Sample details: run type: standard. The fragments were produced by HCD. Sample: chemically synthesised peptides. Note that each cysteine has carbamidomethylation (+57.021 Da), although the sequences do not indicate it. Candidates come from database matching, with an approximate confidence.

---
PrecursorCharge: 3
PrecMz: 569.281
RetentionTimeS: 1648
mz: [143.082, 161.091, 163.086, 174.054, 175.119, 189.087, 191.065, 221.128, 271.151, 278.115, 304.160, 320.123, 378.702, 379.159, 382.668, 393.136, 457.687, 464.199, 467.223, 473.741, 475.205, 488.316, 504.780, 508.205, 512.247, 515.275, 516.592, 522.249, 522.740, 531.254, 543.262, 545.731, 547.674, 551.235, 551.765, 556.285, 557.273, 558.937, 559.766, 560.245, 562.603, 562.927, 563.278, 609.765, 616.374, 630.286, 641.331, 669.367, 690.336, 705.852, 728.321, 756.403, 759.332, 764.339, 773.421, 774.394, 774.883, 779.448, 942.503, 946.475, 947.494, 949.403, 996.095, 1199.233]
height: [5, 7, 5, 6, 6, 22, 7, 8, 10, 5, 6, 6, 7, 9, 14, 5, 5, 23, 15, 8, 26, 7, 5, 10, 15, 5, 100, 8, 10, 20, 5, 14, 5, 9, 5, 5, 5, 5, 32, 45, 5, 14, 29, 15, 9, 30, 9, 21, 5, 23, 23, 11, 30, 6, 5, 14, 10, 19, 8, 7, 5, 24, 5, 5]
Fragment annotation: 175.119 (y(1)), 382.668 (b(7)^2), 464.199 (b(8)^2), 488.316 (y(4)), 508.205 (b(5)-H2O), 516.592 (y(12)^3), 545.731 (b(9)^2), 563.278 (parent-H2O^3), 609.765 (b(10)^2), 616.374 (y(5)), 641.331 (y(10)^2), 705.852 (y(11)^2), 764.339 (b(7)), 774.394 (y(12)^2), 779.448 (y(6)), 942.503 (y(7))
Peptide candidates:
1) SAHETTHYYQLSLR (confident)
PTMs: none
Formula: C75H112N22O24
Theoretical neutral mass: 1704.8220 Da
Intensity explained: 36%
Backbone bonds with an ion: 8 of 13
Order not fixed by the main ion series: S1-A2, T5-H7, L11-L13